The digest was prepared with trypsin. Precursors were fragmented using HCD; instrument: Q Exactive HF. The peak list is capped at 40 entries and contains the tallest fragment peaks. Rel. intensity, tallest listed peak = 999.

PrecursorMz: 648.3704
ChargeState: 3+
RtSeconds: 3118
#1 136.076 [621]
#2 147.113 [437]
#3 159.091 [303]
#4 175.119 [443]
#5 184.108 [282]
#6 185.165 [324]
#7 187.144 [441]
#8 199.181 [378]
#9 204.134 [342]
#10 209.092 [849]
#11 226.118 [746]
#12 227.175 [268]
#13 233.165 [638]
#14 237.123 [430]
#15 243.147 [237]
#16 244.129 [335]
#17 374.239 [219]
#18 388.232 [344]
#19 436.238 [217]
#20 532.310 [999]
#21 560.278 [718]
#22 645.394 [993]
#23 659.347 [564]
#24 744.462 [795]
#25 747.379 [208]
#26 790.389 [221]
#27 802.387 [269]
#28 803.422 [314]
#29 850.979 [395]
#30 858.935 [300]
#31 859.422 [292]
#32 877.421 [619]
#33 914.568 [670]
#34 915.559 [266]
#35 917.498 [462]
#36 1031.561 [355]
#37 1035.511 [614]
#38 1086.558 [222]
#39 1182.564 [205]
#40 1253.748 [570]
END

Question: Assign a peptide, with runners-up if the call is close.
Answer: NKGFDKPEIGIVLGTGLGK (confidence 99%)

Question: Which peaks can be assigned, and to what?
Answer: 147.113 = y1, 204.134 = y2, 374.239 = y4, 532.310 = y6, 645.394 = y7, 744.462 = y8, 914.568 = y10, 1253.748 = y13, 850.979 = y17++, 243.147 = b2, 1086.558 = b10, 226.118 = b2-NH3